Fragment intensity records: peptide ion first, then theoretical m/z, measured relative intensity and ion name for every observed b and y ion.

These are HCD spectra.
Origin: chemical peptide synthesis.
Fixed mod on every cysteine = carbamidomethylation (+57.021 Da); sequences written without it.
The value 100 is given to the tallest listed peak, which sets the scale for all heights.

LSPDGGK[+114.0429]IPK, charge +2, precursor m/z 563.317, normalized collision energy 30
mz[201.123] = 6 b(2)
mz[244.166] = 10 y(2)
mz[463.259] = 100 y(8)++
mz[506.775] = 10 y(9)++
mz[656.409] = 1 y(5)
mz[713.430] = 9 y(6)
mz[769.384] = 1 b(7)
mz[828.457] = 10 y(7)
mz[925.510] = 12 y(8)
mz[1012.542] = 1 y(9)

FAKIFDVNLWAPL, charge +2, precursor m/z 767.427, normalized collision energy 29
mz[229.155] = 100 y(2)
mz[300.192] = 10 y(3)
mz[347.208] = 1 b(3)
mz[460.292] = 3 b(4)
mz[468.253] = 2 b(8)++
mz[607.360] = 2 b(5)
mz[653.353] = 1 b(11)++
mz[722.387] = 2 b(6)
mz[821.456] = 3 b(7)
mz[935.499] = 6 b(8)
mz[1048.583] = 8 b(9)
mz[1234.662] = 2 b(10)
mz[1305.699] = 9 b(11)

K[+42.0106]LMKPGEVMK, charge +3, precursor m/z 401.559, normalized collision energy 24
mz[147.113] = 13 y(1)
mz[278.153] = 6 y(2)
mz[284.197] = 25 b(2)
mz[320.696] = 3 b(5)++
mz[330.673] = 32 y(6)++
mz[377.222] = 5 y(3)
mz[394.720] = 19 y(7)++
mz[413.728] = 7 b(7)++
mz[415.237] = 11 b(3)
mz[460.241] = 43 y(8)++
mz[463.262] = 12 b(8)++
mz[506.264] = 3 y(4)
mz[516.783] = 48 y(9)++
mz[543.332] = 1 b(4)
mz[563.286] = 12 y(5)
mz[660.339] = 100 y(6)
mz[788.433] = 11 y(7)
mz[826.449] = 12 b(7)
mz[919.474] = 1 y(8)
mz[925.518] = 18 b(8)

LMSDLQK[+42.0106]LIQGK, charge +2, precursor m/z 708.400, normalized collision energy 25
mz[147.113] = 11 y(1)
mz[204.134] = 39 y(2)
mz[245.132] = 24 b(2)
mz[332.193] = 44 y(3)
mz[445.277] = 29 y(4)
mz[447.191] = 7 b(4)
mz[558.361] = 25 y(5)
mz[586.338] = 27 y(10)++
mz[651.858] = 10 y(11)++
mz[856.525] = 42 y(7)
mz[971.523] = 24 b(8)
mz[1084.636] = 36 y(9)
mz[1171.668] = 100 y(10)
mz[1212.666] = 10 b(10)
mz[1302.709] = 8 y(11)

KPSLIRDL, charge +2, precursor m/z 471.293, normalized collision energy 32
mz[132.102] = 4 y(1)
mz[226.155] = 7 b(2)
mz[403.230] = 3 y(3)
mz[405.745] = 4 b(7)++
mz[407.245] = 22 y(7)++
mz[516.314] = 8 y(4)
mz[629.398] = 11 y(5)
mz[716.430] = 43 y(6)
mz[813.483] = 100 y(7)

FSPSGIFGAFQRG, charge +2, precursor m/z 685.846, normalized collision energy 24
mz[235.108] = 5 b(2)
mz[476.214] = 1 b(5)
mz[507.267] = 3 y(4)
mz[568.796] = 100 y(11)++
mz[578.305] = 1 y(5)
mz[589.298] = 5 b(6)
mz[612.312] = 7 y(12)++
mz[635.326] = 11 y(6)
mz[648.330] = 1 b(12)++
mz[736.366] = 2 b(7)
mz[782.394] = 18 y(7)
mz[895.478] = 2 y(8)
mz[952.500] = 5 y(9)
mz[1039.532] = 3 y(10)
mz[1136.585] = 8 y(11)

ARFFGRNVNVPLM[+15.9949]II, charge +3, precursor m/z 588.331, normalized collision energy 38
mz[132.102] = 10 y(1)
mz[228.146] = 2 b(2)
mz[245.186] = 13 y(2)
mz[392.221] = 2 y(3)
mz[425.228] = 3 b(7)++
mz[474.762] = 3 b(8)++
mz[531.783] = 38 b(9)++
mz[581.317] = 80 b(10)++
mz[629.844] = 24 b(11)++
mz[686.386] = 100 b(12)++
mz[759.904] = 30 b(13)++
mz[1062.559] = 2 b(9)

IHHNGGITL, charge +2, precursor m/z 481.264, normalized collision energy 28
mz[132.102] = 24 y(1)
mz[233.150] = 100 y(2)
mz[251.150] = 14 b(2)
mz[280.140] = 1 b(5)++
mz[308.651] = 17 b(6)++
mz[365.193] = 25 b(7)++
mz[388.209] = 12 b(3)
mz[415.717] = 53 b(8)++
mz[424.722] = 4 y(8)++
mz[502.252] = 5 b(4)
mz[559.274] = 3 b(5)
mz[616.295] = 56 b(6)
mz[711.378] = 7 y(7)
mz[729.379] = 81 b(7)
mz[830.427] = 11 b(8)
mz[848.437] = 5 y(8)

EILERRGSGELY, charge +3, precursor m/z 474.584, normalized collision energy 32
mz[182.081] = 30 y(1)
mz[243.134] = 2 b(2)
mz[295.165] = 2 y(2)
mz[499.773] = 9 b(9)++
mz[564.294] = 100 b(10)++
mz[590.309] = 4 y(10)++
mz[620.836] = 8 b(11)++

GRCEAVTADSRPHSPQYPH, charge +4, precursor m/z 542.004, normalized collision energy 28
mz[156.077] = 51 y(1)
mz[252.105] = 3 b(4)++
mz[253.130] = 42 y(2)
mz[287.624] = 22 b(5)++
mz[321.156] = 22 y(5)++
mz[337.158] = 7 b(6)++
mz[364.672] = 7 y(6)++
mz[387.682] = 14 b(7)++
mz[402.532] = 13 y(10)+++
mz[416.193] = 7 y(3)
mz[423.200] = 3 b(8)++
mz[464.553] = 4 y(12)+++
mz[479.893] = 7 b(13)+++
mz[498.236] = 33 y(13)+++
mz[503.203] = 16 b(4)
mz[508.904] = 10 b(14)+++
mz[531.259] = 10 y(14)+++
mz[574.240] = 80 b(5)
mz[583.941] = 9 b(16)+++
mz[603.294] = 32 y(10)++
mz[638.295] = 4 b(17)+++
mz[641.304] = 22 y(5)
mz[660.808] = 42 y(11)++
mz[673.309] = 48 b(6)
mz[696.326] = 54 y(12)++
mz[719.336] = 12 b(13)++
mz[728.336] = 7 y(6)
mz[746.850] = 100 y(13)++
mz[762.852] = 12 b(14)++
mz[774.356] = 7 b(7)
mz[796.384] = 9 y(14)++
mz[960.420] = 7 b(9)

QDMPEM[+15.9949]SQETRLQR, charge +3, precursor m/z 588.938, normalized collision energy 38
mz[175.119] = 95 y(1)
mz[244.093] = 100 b(2)
mz[303.178] = 11 y(2)
mz[337.209] = 68 y(5)++
mz[375.133] = 21 b(3)
mz[416.262] = 16 y(3)
mz[465.759] = 32 y(7)++
mz[509.275] = 74 y(8)++
mz[582.793] = 42 y(9)++
mz[647.314] = 58 y(10)++
mz[673.410] = 11 y(5)
mz[695.841] = 100 y(11)++
mz[761.361] = 26 y(12)++

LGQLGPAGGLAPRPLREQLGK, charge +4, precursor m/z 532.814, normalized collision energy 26
mz[171.113] = 6 b(2)
mz[299.171] = 35 b(3)
mz[412.255] = 7 b(4)
mz[469.277] = 4 b(5)
mz[478.956] = 2 y(13)+++
mz[497.963] = 7 y(14)+++
mz[521.642] = 4 y(15)+++
mz[553.993] = 84 y(16)+++
mz[573.000] = 100 y(17)+++
mz[597.359] = 3 y(10)++
mz[610.695] = 26 y(18)+++
mz[632.878] = 4 y(11)++
mz[653.381] = 1 y(19)+++
mz[672.388] = 6 y(20)+++
mz[689.420] = 3 y(12)++
mz[717.931] = 6 y(13)++
mz[746.441] = 26 y(14)++
mz[781.960] = 21 y(15)++
mz[830.486] = 7 y(16)++
mz[858.997] = 11 y(17)++
mz[915.539] = 4 y(18)++

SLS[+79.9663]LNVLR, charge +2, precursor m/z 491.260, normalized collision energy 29
mz[175.119] = 21 y(1)
mz[201.123] = 43 b(2)
mz[288.203] = 23 y(2)
mz[368.122] = 7 b(3)
mz[387.271] = 29 y(3)
mz[501.314] = 100 y(4)
mz[614.398] = 39 y(5)
mz[781.397] = 64 y(6)